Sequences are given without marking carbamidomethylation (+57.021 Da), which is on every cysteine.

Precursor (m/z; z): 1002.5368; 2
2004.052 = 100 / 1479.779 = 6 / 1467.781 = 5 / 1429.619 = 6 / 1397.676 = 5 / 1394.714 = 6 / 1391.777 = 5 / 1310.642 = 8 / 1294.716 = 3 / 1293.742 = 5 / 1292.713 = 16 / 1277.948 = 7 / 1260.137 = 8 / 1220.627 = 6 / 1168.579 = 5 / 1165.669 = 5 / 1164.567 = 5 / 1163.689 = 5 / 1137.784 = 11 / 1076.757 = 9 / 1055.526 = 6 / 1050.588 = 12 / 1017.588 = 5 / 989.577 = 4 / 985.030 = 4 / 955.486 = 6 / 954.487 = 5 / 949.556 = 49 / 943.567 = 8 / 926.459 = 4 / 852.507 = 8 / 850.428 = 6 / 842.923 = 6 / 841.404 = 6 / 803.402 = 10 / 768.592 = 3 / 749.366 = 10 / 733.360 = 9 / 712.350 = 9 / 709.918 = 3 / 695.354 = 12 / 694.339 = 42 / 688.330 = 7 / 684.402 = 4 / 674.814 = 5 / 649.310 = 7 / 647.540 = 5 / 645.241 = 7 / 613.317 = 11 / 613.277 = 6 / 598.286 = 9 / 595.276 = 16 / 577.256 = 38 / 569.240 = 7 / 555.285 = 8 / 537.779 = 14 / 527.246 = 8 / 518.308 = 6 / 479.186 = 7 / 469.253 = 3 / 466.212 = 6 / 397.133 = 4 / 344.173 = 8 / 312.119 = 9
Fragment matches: 852.507 y8; 949.556 y9 +P; 1050.588 y10 +T; 1163.689 y11 +L; 1292.713 y12 +E; 1391.777 y13 +V; 312.119 b3 +[Gln->pyro-Glu]-QEA; 613.277 b6 +LTS; 712.350 b7 +V; 841.404 b8 +E; 954.487 b9 +L; 1055.526 b10 +T; 595.276 b6-H2O; 694.339 b7-H2O; 2004.052 prec; 518.308 internal PGLHL
ID: [Gln->pyro-Glu]-QEALTSVELTPGLHLGDIK (confidence 90%)
Cleavages seen: 7 of 18 | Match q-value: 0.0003

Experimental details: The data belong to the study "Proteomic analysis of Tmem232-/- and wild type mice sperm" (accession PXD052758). Source organism: Mus musculus. Conditions of this sample: material: sperm from caudal epididymis; time: 8 weeks old; multiplexed genotypes: Tmem232 knockout and wild type. Protein cleavage by trypsin. MS used: timsTOF Pro. Note that fragments of known charge are reported as if singly charged.